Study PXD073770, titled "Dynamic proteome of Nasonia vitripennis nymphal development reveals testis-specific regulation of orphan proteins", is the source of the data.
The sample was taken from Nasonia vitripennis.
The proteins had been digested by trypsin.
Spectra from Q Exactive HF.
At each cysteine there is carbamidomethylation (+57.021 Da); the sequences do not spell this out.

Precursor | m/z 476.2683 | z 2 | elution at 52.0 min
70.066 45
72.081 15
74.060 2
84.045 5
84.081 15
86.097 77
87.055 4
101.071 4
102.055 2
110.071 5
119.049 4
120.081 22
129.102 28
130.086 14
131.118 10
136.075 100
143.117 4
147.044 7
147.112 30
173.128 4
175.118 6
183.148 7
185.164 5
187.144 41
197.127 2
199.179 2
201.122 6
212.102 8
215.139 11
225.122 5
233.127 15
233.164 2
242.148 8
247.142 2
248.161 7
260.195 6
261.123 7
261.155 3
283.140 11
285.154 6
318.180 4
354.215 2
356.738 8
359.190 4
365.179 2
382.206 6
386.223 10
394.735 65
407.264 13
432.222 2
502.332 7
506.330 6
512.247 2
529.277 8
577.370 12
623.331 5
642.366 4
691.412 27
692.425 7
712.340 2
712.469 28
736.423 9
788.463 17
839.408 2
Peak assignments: 136.075: Y immonium, 86.097: L/I immonium, 394.735: y7++, 70.066: P immonium, 147.112: y1, 129.102: y1-H2O, 691.412: y6, 120.081: F immonium, 788.463: y7, 72.081: V immonium, 84.081: K-NH3 immonium, 233.127: a2, 130.086: y1-NH3, 407.264: y3, 577.370: y5, 283.140: internal PNA, 386.223: y7-NH3++, 212.102: internal PN, 529.277: internal PNAVF, 261.123: b2, 285.154: internal NAV, 506.330: y4, 260.195: y2, 382.206: internal PNAV, 87.055: N immonium, 318.180: internal AVF, 247.142: internal VF, 432.222: internal NAVF
Peptide candidates:
1) YPNAVFLK, probability 99%
Chemical formula: C47H70N10O11
Theoretical neutral mass: 950.5226 Da
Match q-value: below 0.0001
Source protein: Thioredoxin-like protein 1 (100114636, A0A7M7LK12)
Protein positions: 51-58
Neutral mass: 950.522 Da